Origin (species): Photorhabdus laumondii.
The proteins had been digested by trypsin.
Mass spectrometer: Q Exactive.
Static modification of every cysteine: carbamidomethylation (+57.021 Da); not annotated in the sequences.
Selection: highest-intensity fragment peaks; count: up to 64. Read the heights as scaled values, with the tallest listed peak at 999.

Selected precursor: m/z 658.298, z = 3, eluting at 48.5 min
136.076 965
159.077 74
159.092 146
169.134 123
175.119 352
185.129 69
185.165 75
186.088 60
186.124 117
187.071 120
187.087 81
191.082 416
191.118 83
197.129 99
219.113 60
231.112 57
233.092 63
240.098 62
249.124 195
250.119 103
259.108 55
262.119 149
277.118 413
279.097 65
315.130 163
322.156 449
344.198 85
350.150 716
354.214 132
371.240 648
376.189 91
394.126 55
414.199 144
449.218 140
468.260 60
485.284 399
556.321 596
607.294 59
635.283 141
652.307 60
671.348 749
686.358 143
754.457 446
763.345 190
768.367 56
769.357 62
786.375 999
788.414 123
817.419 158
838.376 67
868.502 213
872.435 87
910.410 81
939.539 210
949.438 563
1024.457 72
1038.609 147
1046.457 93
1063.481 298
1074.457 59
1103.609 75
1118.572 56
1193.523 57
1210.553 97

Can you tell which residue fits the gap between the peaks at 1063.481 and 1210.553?
gap=147.072; residue=phenylalanine (F); residue mass=147.068

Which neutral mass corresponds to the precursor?
1971.872 Da [(m/z − 1.00728) × 3].

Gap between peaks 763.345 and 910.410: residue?
Subtraction gives 147.065, which matches the residue mass of phenylalanine (F) (147.068).

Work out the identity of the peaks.
y1 = 175.119, y3 = 371.240, y3^2 = 186.124, y4 = 485.284, y5 = 556.321, y6 = 671.348, y7 = 786.375, y8 = 949.438, y9 = 1063.481, y10 = 1210.553, b2 = 350.150, b3 = 449.218, b5 = 635.283, b6 = 763.345, b7 = 910.410, b8 = 1024.457, y3-NH3 = 354.214, y4-NH3 = 468.260, y7-H2O = 768.367, y9-NH3 = 1046.457, y10-NH3 = 1193.523, a2 = 322.156, a5 = 607.294, internal GE-CO = 159.077, internal PV-CO = 169.134, internal AN = 186.088, internal GE = 187.071, internal PV = 197.129, internal FN = 262.119, internal YD = 279.097, internal GEQ = 315.130, internal YDD = 394.126, internal VGEQ = 414.199, immonium Y = 136.076, immonium W = 159.092

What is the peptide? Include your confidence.
YWVGEQFNYDDANPVR (prob. 0.99)

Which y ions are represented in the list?
y1, y3, y4, y5, y6, y7, y8, y9 and y10.